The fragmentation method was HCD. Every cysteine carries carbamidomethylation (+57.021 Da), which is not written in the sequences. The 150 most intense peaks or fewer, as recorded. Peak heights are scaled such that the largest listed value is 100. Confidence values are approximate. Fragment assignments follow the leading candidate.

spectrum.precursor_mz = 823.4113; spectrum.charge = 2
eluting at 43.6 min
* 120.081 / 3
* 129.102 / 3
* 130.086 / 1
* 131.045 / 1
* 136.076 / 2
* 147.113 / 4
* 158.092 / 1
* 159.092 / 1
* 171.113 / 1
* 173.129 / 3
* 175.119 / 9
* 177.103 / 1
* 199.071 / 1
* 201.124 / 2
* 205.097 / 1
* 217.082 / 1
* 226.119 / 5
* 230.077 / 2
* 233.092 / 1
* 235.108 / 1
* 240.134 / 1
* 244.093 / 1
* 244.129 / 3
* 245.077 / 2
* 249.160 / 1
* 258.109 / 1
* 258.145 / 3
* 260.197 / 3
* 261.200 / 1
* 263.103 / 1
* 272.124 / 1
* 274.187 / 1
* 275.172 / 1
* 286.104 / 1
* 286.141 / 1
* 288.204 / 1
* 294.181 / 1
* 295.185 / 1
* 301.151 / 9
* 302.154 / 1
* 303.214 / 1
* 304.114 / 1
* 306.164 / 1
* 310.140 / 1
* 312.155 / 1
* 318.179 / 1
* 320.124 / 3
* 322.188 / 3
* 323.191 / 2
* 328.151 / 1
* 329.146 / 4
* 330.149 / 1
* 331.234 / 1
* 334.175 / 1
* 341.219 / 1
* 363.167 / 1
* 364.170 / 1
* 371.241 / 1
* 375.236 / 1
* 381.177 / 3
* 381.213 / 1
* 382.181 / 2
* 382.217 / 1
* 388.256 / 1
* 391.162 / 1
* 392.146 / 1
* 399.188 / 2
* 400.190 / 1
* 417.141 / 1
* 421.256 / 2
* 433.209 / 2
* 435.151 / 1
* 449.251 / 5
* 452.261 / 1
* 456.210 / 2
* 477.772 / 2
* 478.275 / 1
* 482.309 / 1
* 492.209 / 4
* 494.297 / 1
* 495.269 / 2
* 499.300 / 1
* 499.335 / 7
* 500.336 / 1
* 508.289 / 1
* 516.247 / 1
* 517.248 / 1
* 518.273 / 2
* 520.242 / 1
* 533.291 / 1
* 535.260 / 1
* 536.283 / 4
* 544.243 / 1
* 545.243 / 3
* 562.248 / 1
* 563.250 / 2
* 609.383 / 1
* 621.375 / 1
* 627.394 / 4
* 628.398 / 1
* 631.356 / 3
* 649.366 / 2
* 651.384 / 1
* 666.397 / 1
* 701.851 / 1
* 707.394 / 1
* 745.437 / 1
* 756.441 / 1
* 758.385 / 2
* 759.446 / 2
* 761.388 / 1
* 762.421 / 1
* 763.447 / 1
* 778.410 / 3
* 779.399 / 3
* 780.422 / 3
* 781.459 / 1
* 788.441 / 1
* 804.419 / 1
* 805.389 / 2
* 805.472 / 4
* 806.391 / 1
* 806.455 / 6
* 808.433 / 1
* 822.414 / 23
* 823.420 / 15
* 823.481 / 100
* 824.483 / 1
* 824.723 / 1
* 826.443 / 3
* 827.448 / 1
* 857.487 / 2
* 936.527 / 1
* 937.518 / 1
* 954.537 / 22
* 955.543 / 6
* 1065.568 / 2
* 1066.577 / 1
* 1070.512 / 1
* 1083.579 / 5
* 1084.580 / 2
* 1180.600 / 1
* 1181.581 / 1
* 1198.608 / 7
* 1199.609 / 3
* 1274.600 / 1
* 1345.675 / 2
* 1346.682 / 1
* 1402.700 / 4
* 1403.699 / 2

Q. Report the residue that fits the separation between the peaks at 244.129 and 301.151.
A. The gap is 57.022, which matches glycine (G), residue mass 57.021.

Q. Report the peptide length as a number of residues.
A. The peptide has 14 residues.

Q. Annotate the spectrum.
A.
mz,ion
147.113,y1 +K
303.214,y2 +R
499.335,y4 +PV
627.394,y5 +Q
756.441,y6 +E
857.487,y7 +T
954.537,y8 +P
477.772,y8++
1083.579,y9 +E
1198.608,y10 +D
1345.675,y11 +F
1402.700,y12 +G
701.851,y12++
131.045,b1 +[+43.0058]-S
244.129,b2 +L
301.151,b3 +G
563.250,b5 +FD
129.102,y1-H2O
130.086,y1-NH3
482.309,y4-NH3
936.527,y8-H2O
937.518,y8-NH3
1065.568,y9-H2O
533.291,y9-H2O++
1180.600,y10-H2O
1181.581,y10-NH3
226.119,b2-H2O
171.113,internal-LG
177.103,internal-GF-CO
205.097,internal-GF
217.082,internal-DE-CO
235.108,internal-FD-CO
245.077,internal-DE
258.109,internal-EQ
263.103,internal-FD
310.140,internal-EPT-H2O
318.179,internal-LGF
320.124,internal-GFD
328.151,internal-EPT
392.146,internal-FDE
433.209,internal-LGFD
456.210,internal-PTEQ
120.081,imm F
302.154,b3 isotope
478.275,y8++ isotope
500.336,y4 isotope
628.398,y5 isotope
955.543,y8 isotope
1066.577,y9-H2O isotope
1084.580,y9 isotope
1199.609,y10 isotope
1346.682,y11 isotope
1403.699,y12 isotope

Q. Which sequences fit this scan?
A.
- [+43.0058]-SLGFDEPTEQPVRK - 99%

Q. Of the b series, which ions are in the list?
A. b1, b2, b3 and b5.

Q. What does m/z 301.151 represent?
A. At m/z 301.151: b3, corresponding to the first 3 residues (SLG), charge 1+.

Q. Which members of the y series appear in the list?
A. y1, y2, y4, y5, y6, y7, y8, y9, y10, y11 and y12.

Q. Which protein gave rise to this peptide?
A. Jupiter microtubule associated homolog 1 (JPT1, Q9UK76), residues 31 to 44.